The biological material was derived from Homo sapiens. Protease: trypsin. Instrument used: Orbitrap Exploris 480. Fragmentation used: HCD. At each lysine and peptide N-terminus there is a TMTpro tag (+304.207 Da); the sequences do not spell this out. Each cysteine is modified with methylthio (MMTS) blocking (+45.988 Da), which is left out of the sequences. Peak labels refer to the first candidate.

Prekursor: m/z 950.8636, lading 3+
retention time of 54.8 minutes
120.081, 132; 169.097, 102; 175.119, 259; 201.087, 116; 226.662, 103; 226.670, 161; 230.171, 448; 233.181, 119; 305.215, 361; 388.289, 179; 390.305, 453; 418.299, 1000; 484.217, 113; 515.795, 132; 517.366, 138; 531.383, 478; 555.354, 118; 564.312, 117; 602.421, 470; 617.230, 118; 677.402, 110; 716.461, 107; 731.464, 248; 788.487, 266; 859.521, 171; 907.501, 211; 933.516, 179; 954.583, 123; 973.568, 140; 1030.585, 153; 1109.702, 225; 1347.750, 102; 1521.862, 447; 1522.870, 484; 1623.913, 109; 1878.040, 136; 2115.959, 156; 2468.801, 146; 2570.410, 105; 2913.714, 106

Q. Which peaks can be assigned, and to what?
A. 175.12 y1 | 564.31 y4 | 677.40 y5 | 1109.70 y6 | 555.35 y6²⁺ | 1521.86 y10 | 1878.04 y14 | 418.30 b1 | 531.38 b2 | 602.42 b3 | 731.46 b4 | 788.49 b5 | 859.52 b6 | 973.57 b7 | 1030.59 b8 | 390.31 a1 | 201.09 int AE | 120.08 imm F | 305.22 whole tag | 1522.87 y10 13C

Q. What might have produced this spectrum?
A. IIAEGANGPTTPEADKIFLER
Match probability: 99%

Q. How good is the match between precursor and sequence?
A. The mass error is -3.3 ppm, as the calculated m/z is 950.8667.

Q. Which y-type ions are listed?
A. y1, y4, y5, y6, y10 and y14.

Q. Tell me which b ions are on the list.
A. b1, b2, b3, b4, b5, b6, b7 and b8.

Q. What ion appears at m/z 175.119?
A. At m/z 175.119 the ion is y1, which denotes the last residue (R), charge 1+.